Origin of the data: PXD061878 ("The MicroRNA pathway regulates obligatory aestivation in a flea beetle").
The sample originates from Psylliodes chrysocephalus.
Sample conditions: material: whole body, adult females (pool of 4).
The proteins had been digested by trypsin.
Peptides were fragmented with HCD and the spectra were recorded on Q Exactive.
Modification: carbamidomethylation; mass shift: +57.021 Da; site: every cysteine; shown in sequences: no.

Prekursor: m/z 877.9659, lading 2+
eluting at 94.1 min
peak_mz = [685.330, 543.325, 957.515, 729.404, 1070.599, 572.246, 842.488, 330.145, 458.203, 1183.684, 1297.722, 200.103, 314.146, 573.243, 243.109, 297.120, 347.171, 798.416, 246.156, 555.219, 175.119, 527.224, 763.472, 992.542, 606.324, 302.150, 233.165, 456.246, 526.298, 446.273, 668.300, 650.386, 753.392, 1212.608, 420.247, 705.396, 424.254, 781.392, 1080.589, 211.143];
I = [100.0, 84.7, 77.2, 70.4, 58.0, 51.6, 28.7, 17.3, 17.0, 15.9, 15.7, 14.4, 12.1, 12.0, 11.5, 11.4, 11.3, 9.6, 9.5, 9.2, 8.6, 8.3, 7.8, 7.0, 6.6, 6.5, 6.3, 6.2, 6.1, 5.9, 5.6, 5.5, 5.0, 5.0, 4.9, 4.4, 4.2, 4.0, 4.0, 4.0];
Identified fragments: 175.119 = y1 +R, 246.156 = y2 +A, 446.273 = y4 +SL, 543.325 = y5 +P, 729.404 = y6 +W, 842.488 = y7 +I, 957.515 = y8 +D, 1070.599 = y9 +I, 1183.684 = y10 +L, 1297.722 = y11 +N, 330.145 = b3 +[Gln->pyro-Glu]-QFA, 458.203 = b4 +Q, 572.246 = b5 +N, 685.330 = b6 +L, 798.416 = b7 +I, 1212.608 = b10 +DIW, 526.298 = y5-NH3, 555.219 = b5-NH3, 668.300 = b6-NH3, 781.392 = b7-NH3, 302.150 = a3, 200.103 = internal-AQ, 243.109 = internal-QN, 314.146 = internal-AQN, 347.171 = internal-FAQ, 456.246 = internal-NLID
Match: [Gln->pyro-Glu]-QFAQNLIDIWPSLAR
ID confidence: confident
Calculated monoisotopic mass: 1753.9152 Da
Precursor mass error: +1.2 ppm
Intensity explained: 88%
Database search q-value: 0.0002
Source protein: Trehalase (PSYICH_LOCUS11942, A0A9P0D8G7)
Location: 123-137
Measured neutral mass: 1753.917 Da
Order not shown by the fragments: Q1-A3, S12-L13
Likely interfering peptide: FLPTGPLALLPLTSSMSSLVWATTK (3+, m/z 877.82): 420.247 = y4, 606.324 = y5, 705.396 = y6, 992.542 = y9